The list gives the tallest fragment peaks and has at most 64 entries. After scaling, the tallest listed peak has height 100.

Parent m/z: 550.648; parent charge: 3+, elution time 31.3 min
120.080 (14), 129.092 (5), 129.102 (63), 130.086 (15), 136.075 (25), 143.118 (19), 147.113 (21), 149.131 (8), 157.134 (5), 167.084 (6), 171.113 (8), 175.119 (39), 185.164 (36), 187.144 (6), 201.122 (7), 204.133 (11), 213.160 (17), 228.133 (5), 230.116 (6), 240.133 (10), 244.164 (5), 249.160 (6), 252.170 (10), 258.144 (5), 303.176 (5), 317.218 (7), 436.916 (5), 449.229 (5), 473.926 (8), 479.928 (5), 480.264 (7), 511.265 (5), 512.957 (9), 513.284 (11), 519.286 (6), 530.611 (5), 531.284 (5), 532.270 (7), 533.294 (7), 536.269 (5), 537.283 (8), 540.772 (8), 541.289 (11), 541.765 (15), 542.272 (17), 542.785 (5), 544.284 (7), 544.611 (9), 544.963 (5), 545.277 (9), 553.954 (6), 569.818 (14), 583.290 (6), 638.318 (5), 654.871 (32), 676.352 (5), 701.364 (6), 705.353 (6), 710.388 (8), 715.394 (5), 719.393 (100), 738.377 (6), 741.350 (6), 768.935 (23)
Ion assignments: y1 +R (175.119), y2 +Q (303.176), y6 (741.350), y7++ +R (449.229), y9++ +LK (569.818), y11++ +GI (654.871), y11+++ (436.916), y12++ +E (719.393), y12+++ (479.928), y13++ +V (768.935), y13+++ (512.957), b2 +IV (213.160), y12-H2O++ (710.388), a2 (185.164), y12+++ 13C (480.264)
Best candidate: IVEGILKRPPDEQR
Reliability: confident, 99%
Calculated monoisotopic mass: 1648.9261 Da
Matched intensity: 40%
Cleavages seen: 8 of 13
Organism: Homo sapiens
Precursor neutral mass: 1648.922 Da
Order not fixed by the main ion series: G4-I5, L6-K7, P9-E12

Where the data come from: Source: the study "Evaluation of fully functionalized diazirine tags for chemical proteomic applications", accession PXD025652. The sample material stems from Homo sapiens. The peptides come from proteins digested with trypsin. Peptides were fragmented with HCD and the spectra were recorded on Orbitrap Fusion Lumos.